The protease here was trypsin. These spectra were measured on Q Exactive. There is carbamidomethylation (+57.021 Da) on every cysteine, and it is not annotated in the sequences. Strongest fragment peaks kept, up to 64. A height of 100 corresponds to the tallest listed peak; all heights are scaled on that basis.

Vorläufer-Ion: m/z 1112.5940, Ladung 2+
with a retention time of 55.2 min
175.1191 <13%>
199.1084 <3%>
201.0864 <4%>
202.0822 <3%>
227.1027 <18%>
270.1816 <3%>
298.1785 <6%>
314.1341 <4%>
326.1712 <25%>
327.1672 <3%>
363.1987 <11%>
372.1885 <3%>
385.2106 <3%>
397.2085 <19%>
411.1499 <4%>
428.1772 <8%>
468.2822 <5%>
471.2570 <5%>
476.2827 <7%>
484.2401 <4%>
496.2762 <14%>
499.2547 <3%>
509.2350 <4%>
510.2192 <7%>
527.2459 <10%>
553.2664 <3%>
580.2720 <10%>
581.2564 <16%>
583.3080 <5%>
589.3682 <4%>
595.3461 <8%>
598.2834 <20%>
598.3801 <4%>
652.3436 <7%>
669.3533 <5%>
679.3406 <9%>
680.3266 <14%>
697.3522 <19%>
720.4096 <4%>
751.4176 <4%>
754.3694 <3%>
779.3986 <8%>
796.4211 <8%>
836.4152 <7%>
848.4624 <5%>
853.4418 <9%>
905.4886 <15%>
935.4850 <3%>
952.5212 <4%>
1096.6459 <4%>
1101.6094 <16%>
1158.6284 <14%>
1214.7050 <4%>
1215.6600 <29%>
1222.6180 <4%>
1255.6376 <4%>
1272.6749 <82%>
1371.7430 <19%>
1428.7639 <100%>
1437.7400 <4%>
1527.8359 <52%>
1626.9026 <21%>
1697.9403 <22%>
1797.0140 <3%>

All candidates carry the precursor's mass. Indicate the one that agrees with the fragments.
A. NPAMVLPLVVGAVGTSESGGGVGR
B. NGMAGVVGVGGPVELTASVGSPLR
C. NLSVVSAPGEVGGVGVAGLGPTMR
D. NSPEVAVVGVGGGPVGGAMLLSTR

Answer: D
b and y ions with a match: 1 for A, 2 for B, 1 for C and 24 for D.

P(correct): 0.99
Interpreted peaks: {"175.1191": "y1", "363.1987": "y3", "476.2827": "y4", "589.3682": "y5", "720.4096": "y6", "848.4624": "y8", "905.4886": "y9", "1101.6094": "y11", "1158.6284": "y12", "1215.6600": "y13", "1272.6749": "y14", "1371.7430": "y15", "1428.7639": "y16", "1527.8359": "y17", "1626.9026": "y18", "1697.9403": "y19", "1797.0140": "y20", "202.0822": "b2", "428.1772": "b4", "527.2459": "b5", "598.2834": "b6", "697.3522": "b7", "796.4211": "b8", "853.4418": "b9", "1255.6376": "y14-NH3", "411.1499": "b4-NH3", "509.2350": "b5-H2O", "510.2192": "b5-NH3", "580.2720": "b6-H2O", "581.2564": "b6-NH3", "679.3406": "b7-H2O", "680.3266": "b7-NH3", "779.3986": "b8-NH3", "836.4152": "b9-NH3", "935.4850": "b10-NH3", "499.2547": "a5", "669.3533": "a7", "199.1084": "PE-CO internal", "227.1027": "PE internal", "270.1816": "VAV internal", "314.1341": "SPE internal", "326.1712": "PEV internal", "397.2085": "PEVA internal", "496.2762": "PEVAV internal", "595.3461": "PEVAVV internal"}